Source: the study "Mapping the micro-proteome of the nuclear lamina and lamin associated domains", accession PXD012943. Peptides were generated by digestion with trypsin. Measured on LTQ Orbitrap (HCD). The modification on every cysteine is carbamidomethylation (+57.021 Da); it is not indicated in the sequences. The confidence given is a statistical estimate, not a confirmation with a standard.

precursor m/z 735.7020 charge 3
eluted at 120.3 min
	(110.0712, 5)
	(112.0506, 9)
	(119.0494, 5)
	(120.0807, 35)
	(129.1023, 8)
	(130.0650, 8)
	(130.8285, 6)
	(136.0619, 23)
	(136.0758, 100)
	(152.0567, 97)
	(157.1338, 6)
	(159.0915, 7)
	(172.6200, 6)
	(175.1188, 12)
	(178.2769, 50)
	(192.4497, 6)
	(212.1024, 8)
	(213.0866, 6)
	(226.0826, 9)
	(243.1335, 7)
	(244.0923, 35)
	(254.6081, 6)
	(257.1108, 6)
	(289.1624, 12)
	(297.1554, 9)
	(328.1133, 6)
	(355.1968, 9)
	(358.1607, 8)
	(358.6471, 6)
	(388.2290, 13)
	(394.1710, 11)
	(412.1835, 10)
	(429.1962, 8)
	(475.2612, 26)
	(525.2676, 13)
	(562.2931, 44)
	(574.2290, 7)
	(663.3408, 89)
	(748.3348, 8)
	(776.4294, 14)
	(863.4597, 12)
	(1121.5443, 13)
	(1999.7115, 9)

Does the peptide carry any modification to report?
None.

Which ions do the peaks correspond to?
175.1188 y1, 226.0826 b2-18, 244.0923 b2, 289.1624 y3, 358.1607 internal EDL, 388.2290 y4, 412.1835 b4-18, 429.1962 internal LAED, 475.2612 y5, 525.2676 b5-18, 562.2931 y6, 663.3408 y7, 776.4294 y8, 863.4597 y9, 1121.5443 y11

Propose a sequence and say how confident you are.
ENVSLLAEDLEESLTSSVGGR (secure)

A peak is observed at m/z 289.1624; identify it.
m/z 289.1624 represents y3, namely the last 3 residues (GGR), charge 1+.

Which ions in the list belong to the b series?
b2.